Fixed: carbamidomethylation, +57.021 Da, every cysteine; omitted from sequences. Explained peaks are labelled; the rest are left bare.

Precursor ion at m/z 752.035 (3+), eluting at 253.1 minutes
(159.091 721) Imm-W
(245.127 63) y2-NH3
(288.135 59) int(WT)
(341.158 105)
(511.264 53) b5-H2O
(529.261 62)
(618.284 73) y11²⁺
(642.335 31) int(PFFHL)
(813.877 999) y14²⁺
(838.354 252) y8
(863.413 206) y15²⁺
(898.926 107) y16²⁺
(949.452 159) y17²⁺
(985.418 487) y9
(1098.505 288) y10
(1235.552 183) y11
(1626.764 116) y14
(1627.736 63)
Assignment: GIWTAVPFFHLFGSEESSSR - 0.90
Chemical formula: C105H148N26O30 | Matched intensity: 94% | Bonds covered: 8 of 19 | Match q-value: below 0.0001 | Observed mass: 2253.083 Da

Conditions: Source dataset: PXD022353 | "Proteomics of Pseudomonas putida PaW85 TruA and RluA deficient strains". The sample was taken from Pseudomonas putida KT2440. Recorded for this sample: strain: PaW85 (KT2440 isogenic); material: whole cells; genotype: truA deletion; medium: M9 glucose + casamino acids; time: mid-log phase. Proteins were digested with trypsin. The measurements were made on LTQ Orbitrap XL.